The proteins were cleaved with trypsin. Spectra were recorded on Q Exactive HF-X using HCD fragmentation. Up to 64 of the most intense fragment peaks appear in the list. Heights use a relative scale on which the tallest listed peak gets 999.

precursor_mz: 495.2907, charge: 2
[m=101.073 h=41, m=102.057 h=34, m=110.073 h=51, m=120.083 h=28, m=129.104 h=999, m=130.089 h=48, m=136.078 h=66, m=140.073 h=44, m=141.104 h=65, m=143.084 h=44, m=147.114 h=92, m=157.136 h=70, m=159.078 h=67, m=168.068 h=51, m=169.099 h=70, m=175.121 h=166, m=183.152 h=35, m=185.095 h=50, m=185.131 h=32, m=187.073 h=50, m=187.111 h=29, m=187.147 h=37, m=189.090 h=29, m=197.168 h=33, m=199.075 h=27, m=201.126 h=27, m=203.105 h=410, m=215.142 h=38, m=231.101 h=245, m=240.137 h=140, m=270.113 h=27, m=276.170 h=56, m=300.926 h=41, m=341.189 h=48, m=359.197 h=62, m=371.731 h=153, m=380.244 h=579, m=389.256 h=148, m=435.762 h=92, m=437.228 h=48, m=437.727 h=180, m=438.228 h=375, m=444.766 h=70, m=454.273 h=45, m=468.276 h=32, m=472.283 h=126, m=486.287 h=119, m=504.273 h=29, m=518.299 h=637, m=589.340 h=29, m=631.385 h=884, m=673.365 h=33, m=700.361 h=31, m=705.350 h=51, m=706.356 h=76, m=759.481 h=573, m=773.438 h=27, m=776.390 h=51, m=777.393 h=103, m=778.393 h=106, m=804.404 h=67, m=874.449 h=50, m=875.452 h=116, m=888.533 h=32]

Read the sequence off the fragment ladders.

A neutral mass of 988.567 Da follows from the precursor at m/z 495.2907 with charge 2+.

y fragments, read from the C-terminus, starting with one water and one proton (19.018):
y1 175.121: +156.103 = R
y2 276.170: +101.049 = T
y3 389.256: +113.086 = L/I
y4 518.299: +129.043 = E
y5 631.385: +113.086 = L/I
y6 759.481: +128.096 = K
y7 888.533: +129.052 = E
Delta mass, final y ion to intact peptide (MH+): 101.04 = T

For the b series, read from the N-terminus and start from a proton (1.007):
b2 231.101: +230.094 = a mass that would fit E + T, or M + V
b3 359.197: +128.096 = K
b4 472.283: +113.086 = L/I

The peptide that matches is TEKIELTR, with a calculated mass of 988.555 Da. Note that the steps do not separate L from I.

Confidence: near certain
Fragment annotation: 102.06 E immonium | 175.12 y1 | 187.15 LT-CO internal | 203.11 a2 | 215.14 LT internal | 231.10 b2 | 276.17 y2 | 341.19 b3-H2O | 359.20 b3 | 371.73 y6-NH3++ | 380.24 y6++ | 389.26 y3 | 435.76 y7-H2O++ | 444.77 y7++ | 454.27 b4-H2O | 472.28 b4 | 486.29 precursor-H2O++ | 518.30 y4 | 631.39 y5 | 759.48 y6 | 888.53 y7